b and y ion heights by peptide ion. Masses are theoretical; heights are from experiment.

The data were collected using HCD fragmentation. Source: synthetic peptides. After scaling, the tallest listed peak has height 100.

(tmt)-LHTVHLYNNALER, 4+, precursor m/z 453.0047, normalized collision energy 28
175.119	30	y1+
209.126	3	y3++
240.660	6	b2++
273.168	2	b5+++
291.184	3	b3++
304.162	52	y2+
343.254	12	b1+
403.231	10	b8+++
409.248	78	b5++
417.246	100	y3+
441.245	12	b9+++
465.790	43	b6++
480.313	5	b2+
488.283	24	y4+
547.321	15	b7++
565.291	2	y9++
581.361	4	b3+
602.326	9	y5+
604.343	47	b8++
661.364	39	b9++
680.429	17	b4+
696.883	5	b10++
716.369	6	y6+
817.488	6	b5+
930.572	3	b6+

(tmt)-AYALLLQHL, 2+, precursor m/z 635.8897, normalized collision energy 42
269.161	55	y2+
301.207	22	b1+
397.219	1	y3+
464.271	25	b2+
535.308	73	b3+
648.392	100	b4+
761.476	58	b5+
874.560	12	b6+
1002.619	3	b7+

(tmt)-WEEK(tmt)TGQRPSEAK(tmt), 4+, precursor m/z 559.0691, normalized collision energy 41
376.276	46	y1+
380.724	11	y5++
416.250	23	b1+
447.313	68	y2+
491.945	19	b8+++
516.300	37	b4++
520.647	12	y10+++
522.804	4	y7++
524.296	18	b9+++
545.292	28	b2+
551.314	12	y8++
563.661	14	y11+++
566.824	25	b5++
576.355	28	y3+
595.335	26	b6++
596.321	7	b11+++
601.838	18	y9++
606.676	21	y12+++
659.364	30	b7++
663.387	49	y4+
674.335	21	b3+
760.440	100	y5+
909.510	7	y12++
929.497	5	b12++
1202.669	5	y9+

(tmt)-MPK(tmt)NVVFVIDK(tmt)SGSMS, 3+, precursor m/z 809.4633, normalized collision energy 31
237.090	2	y2+
361.211	35	b1+
408.264	3	b3++
465.286	13	b4++
468.176	2	y5+
514.820	57	b5++
527.276	3	y8++
564.354	100	b6++
637.888	74	b7++
650.344	3	y10++
687.423	62	b8++
743.965	21	b9++
801.478	40	b10++
825.434	29	y6+
940.461	21	y7+
980.107	4	b11++
1033.590	31	y15++
1053.545	21	y8+
1095.650	2	b14++
1127.701	4	b6+
1152.613	14	y9+
1274.770	2	b7+
1299.682	16	y10+
1398.750	5	y11+
1497.818	1	y12+

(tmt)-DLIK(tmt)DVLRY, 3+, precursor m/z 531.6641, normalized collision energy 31
182.081	3	y1+
338.182	1	y2+
345.197	8	b1+
451.266	1	y3+
458.281	5	b2+
464.815	6	b4++
511.813	2	y6++
522.329	100	b5++
550.335	35	y4+
568.355	4	y7++
571.365	5	b3+
571.863	24	b6++
624.898	20	y8++
628.405	20	b7++
665.362	2	y5+

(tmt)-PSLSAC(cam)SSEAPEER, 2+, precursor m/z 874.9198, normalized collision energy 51
175.119	100	y1+
304.162	34	y2+
414.255	52	b2+
433.204	3	y3+
527.339	24	b3+
530.257	16	y4+
601.294	15	y5+
614.371	37	b4+
685.408	18	b5+
845.439	8	b6+
932.471	4	b7+

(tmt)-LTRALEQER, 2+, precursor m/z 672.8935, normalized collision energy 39
175.119	100	y1+
304.162	7	y2+
336.224	1	b4++
343.254	24	b1+
392.766	2	b5++
432.220	23	y3+
444.302	9	b2+
451.246	2	y7++
457.287	10	b6++
501.770	2	y8++
521.316	6	b7++
561.263	5	y4+
585.838	8	b8++
600.403	7	b3+
671.440	2	b4+
674.347	8	y5+
745.384	21	y6+
784.524	3	b5+
913.567	15	b6+
1002.533	1	y8+
1041.625	4	b7+

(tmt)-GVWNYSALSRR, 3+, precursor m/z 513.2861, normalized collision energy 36
166.114	1	y2++
175.119	61	y1+
209.630	3	y3++
266.172	6	y4++
287.192	8	b1+
301.690	8	y5++
331.220	3	y2+
345.206	13	y6++
386.260	62	b2+
418.252	10	y3+
426.738	9	y7++
483.759	5	y8++
531.336	10	y4+
572.339	42	b3+
576.799	10	y9++
602.373	17	y5+
626.333	5	y10++
682.370	22	b10++
686.382	100	b4+
689.405	21	y6+
849.446	11	b5+
852.469	6	y7+
936.478	7	b6+
966.512	3	y8+
1007.515	7	b7+
1120.599	2	b8+
1152.591	2	y9+
1207.631	3	b9+

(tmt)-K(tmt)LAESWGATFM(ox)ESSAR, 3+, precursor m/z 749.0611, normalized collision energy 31
175.119	41	y1+
246.156	5	y2+
294.218	17	b1++
333.188	5	y3+
348.653	3	y6++
350.760	20	b2++
386.278	37	b3++
420.220	33	y4+
422.187	7	y7++
450.800	100	b4++
472.711	3	y8++
494.316	89	b5++
549.263	20	y5+
587.355	63	b6++
615.866	77	b7++
651.385	89	b8++
696.298	12	y6+
701.908	74	b9++
775.443	27	b10++
843.367	15	y7+
848.960	9	b11++
900.592	11	b4+
913.482	18	b12++
944.414	24	y8+
956.998	9	b13++
987.624	18	b5+
1015.451	14	y9+
1072.473	45	y10+
1258.552	7	y11+
1301.762	11	b8+
1345.584	10	y12+

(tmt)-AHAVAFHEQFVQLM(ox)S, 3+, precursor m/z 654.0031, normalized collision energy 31
106.050	1	y1+
253.085	34	y2+
255.155	2	b3++
301.207	5	b1+
304.690	4	b4++
340.208	5	b5++
366.169	10	y3+
413.742	1	b6++
438.266	5	b2+
482.272	10	b7++
494.228	1	y4+
509.303	5	b3+
546.793	24	b8++
608.372	5	b4+
610.822	70	b9++
641.300	1	y10++
679.409	7	b5+
684.357	100	b10++
733.891	67	b11++
797.920	70	b12++
826.477	8	b6+
854.462	8	b13++
963.536	3	b7+
1092.579	2	b8+

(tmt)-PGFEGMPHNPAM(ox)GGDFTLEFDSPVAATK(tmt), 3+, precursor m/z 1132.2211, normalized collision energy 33
376.276	52	y1+
477.323	43	y2+
531.313	9	b3+
541.768	30	b8++
548.361	43	y3+
598.790	74	b9++
619.398	52	y4+
647.316	17	b10++
660.355	22	b4+
682.835	26	b11++
717.377	17	b5+
718.466	13	y5+
756.352	13	b12++
813.374	9	b14++
815.519	91	y6+
848.417	100	b6+
870.887	43	b15++
902.551	74	y7+
944.421	22	b16++
945.470	9	b7+
994.945	13	b17++
1017.578	48	y8+
1051.487	17	b18++
1082.529	43	b8+
1116.009	22	b19++
1164.646	43	y9+
1196.572	61	b9+
1247.056	9	b21++
1293.689	22	y10+
1406.773	13	y11+
1507.821	9	y12+
1654.889	9	y13+

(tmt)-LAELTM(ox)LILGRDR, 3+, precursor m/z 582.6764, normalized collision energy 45
175.119	55	y1+
252.138	2	y4++
290.146	9	y2+
308.680	5	y5++
343.254	23	b1+
365.222	5	y6++
414.291	26	b2+
421.764	7	y7++
503.268	5	y4+
543.334	100	b3+
616.353	9	y5+
656.418	40	b4+
757.466	28	b5+
842.521	3	y7+
904.501	2	b6+

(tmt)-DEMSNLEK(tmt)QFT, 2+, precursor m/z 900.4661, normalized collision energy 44
120.066	2	y1+
345.197	100	b1+
474.240	70	b2+
605.280	20	b3+
692.312	16	b4+
703.374	2	b8++
752.450	4	y4+
806.355	25	b5+
919.439	6	b6+
1048.482	6	b7+